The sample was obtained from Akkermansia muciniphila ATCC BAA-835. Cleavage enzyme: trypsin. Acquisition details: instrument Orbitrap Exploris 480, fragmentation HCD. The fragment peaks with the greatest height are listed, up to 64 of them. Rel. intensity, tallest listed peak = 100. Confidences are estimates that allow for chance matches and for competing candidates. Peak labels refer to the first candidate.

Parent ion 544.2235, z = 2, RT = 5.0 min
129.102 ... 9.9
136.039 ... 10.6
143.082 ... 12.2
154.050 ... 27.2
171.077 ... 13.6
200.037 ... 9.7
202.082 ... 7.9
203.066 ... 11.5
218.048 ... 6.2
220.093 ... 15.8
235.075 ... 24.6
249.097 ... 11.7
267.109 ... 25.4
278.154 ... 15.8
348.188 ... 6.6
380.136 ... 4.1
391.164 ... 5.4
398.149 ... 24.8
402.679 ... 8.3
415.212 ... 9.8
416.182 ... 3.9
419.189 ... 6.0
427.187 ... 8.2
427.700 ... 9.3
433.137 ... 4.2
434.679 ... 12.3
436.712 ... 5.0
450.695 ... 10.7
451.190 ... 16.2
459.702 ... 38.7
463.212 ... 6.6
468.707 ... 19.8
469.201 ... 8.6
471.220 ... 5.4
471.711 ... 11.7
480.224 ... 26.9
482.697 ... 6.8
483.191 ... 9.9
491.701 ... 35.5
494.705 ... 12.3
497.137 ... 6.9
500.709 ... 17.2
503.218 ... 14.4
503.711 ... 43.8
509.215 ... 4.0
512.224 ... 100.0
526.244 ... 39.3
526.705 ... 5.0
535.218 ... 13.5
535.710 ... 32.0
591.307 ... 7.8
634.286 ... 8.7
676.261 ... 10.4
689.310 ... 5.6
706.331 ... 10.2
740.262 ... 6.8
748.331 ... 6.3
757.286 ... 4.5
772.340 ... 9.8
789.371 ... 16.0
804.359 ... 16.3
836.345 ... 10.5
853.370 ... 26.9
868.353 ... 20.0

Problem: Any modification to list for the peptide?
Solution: Yes, specifically oxidation on M2 and oxidation on M3.

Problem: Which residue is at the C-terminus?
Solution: Serine (S)

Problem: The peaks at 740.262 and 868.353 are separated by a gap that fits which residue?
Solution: The residue matching the gap of 128.091 is lysine (K), residue mass 128.095.

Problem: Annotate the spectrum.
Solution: y2 +NS (220.093) | y3 +K (348.188) | y4 +D (463.212) | y5 +K (591.307) | y6 +D (706.331) | y7 +M[Oxidation] (853.370) | y7(2+) (427.187) | y8(2+) +M[Oxidation] (500.709) | b2 +SM[Oxidation] (235.075) | b4 +M[Oxidation]D (497.137) | b6 +KD (740.262) | b7 +K (868.353) | b7(2+) (434.679) | b8(2+) +N (491.701) | y2-18 (202.082) | y2-17 (203.066) | y6-17 (689.310) | y7-64 (789.371) | y7-17 (836.345) | y8-64(2+) (468.707) | b2-64 (171.077) | b4-64 (433.137) | b6-64 (676.261) | b7-64 (804.359) | b8-18(2+) (482.697) | b8-17(2+) (483.191) | prec-64(2+) (512.224) | prec-18(2+) (535.218) | prec-17(2+) (535.710) | internal M[Oxidation]DK (391.164)

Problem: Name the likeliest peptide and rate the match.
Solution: SM[Oxidation]M[Oxidation]DKDKNS - 0.99

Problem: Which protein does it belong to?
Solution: Uncharacterized protein (Amuc_0883, B2UQI1), residues 54 to 62.

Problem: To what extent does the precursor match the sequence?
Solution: Expected m/z 544.2234; deviation +0.3 ppm.